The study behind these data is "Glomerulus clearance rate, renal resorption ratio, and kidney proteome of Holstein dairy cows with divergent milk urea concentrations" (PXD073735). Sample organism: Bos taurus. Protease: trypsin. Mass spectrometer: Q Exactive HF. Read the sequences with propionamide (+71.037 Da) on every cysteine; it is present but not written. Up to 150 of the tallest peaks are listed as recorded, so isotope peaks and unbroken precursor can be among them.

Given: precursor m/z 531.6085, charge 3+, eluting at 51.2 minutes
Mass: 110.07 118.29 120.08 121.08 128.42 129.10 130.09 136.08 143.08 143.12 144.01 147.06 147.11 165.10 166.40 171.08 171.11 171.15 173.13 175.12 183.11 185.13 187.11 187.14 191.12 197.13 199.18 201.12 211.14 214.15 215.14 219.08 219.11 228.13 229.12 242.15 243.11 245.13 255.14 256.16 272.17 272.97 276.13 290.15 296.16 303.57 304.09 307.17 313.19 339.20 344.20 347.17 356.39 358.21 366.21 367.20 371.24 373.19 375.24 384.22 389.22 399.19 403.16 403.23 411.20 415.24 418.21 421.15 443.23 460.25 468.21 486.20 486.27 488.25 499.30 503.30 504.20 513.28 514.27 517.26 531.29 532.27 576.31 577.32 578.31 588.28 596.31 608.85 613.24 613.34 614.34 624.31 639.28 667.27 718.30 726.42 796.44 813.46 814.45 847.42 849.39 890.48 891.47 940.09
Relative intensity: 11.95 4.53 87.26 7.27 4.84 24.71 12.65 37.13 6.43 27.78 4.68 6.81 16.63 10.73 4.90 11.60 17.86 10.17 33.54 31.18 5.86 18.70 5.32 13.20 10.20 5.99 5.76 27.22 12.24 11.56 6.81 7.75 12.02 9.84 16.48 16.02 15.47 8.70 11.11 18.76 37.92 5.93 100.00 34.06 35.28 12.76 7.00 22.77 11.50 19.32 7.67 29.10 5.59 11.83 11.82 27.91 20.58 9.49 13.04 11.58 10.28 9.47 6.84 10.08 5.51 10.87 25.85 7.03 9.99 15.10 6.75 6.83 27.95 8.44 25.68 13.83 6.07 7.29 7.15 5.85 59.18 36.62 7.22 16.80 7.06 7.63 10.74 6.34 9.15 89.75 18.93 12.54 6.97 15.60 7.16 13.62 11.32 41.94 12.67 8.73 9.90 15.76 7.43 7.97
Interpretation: VECTYISINQVPR
Probability correct: 0.99
Could also be: none close
Mods: only the fixed ones
Calculated mass: 1591.8028 Da
Mass error: +0.5 ppm
Matched intensity: 27%
Cleavages seen: 10 of 12
Protein match: Secernin-1 (SCRN1, P83939)
Species: Bos taurus
Stretches of unproven order: V1-E2, T4-Y5
Ions assigned:
613.34  y5+
813.46  y7+
272.17  y2+
136.08  immonium Y
175.12  y1+
201.12  a2+
499.30  y4+
307.17  y5++
371.24  y3+
229.12  b2+
667.27  b5+
726.42  y6+
814.45  y7+ iso1
255.14  y2-NH3+
596.31  y5-NH3+
443.23  internal SINQ
849.39  b7-H2O+
639.28  a5+
403.16  b3+
486.20  b4-H2O+